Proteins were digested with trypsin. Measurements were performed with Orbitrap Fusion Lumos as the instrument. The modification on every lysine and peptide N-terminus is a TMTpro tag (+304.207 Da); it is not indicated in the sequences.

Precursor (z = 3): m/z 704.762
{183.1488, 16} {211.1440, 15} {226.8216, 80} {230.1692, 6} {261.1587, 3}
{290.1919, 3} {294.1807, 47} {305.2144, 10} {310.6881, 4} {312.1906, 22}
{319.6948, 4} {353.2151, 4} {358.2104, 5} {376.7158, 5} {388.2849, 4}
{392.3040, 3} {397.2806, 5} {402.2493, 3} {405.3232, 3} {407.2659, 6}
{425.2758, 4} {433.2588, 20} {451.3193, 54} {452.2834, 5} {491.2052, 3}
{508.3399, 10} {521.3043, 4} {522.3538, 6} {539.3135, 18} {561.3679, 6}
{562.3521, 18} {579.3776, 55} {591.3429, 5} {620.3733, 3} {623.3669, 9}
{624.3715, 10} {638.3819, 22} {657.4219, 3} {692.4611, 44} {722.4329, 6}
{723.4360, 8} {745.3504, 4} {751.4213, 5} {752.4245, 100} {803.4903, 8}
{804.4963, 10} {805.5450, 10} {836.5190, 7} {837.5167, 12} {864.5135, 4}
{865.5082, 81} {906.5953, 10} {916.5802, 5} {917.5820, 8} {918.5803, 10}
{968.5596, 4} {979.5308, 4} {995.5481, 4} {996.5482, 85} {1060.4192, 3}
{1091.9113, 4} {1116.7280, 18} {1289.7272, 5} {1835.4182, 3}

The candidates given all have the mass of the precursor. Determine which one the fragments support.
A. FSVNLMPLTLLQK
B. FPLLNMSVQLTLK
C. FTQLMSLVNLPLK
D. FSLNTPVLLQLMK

The answer is A.

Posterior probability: 0.99
Fragment annotation: 752.4245 -> b4, 996.5482 -> b6, 865.5082 -> b5, 579.3776 -> y2, 451.3193 -> y1, 294.1807 -> internal-PLT-H2O, 692.4611 -> y3, 638.3819 -> b3, 312.1906 -> internal-PLT, 1116.7280 -> y7, 562.3521 -> y2-NH3, 539.3135 -> b2, 183.1488 -> internal-PL-CO, 211.1440 -> internal-PL, 837.5167 -> a5, 305.2144 -> cleaved tag, 805.5450 -> y4, 906.5953 -> y5, 561.3679 -> y2-H2O, 452.2834 -> b1, 1289.7272 -> b9-H2O, 425.2758 -> internal-PLTL, 968.5596 -> a6, 521.3043 -> b2-H2O, 979.5308 -> b6-NH3, 620.3733 -> b3-H2O, 290.1919 -> y2++
Another precursor seems to contribute: ASQLVLPLFLVDGK [z=3] - 508.3399 -> y2, 591.3429 -> b3, 623.3669 -> y3, 722.4329 -> y4, 803.4903 -> b5, 916.5802 -> b6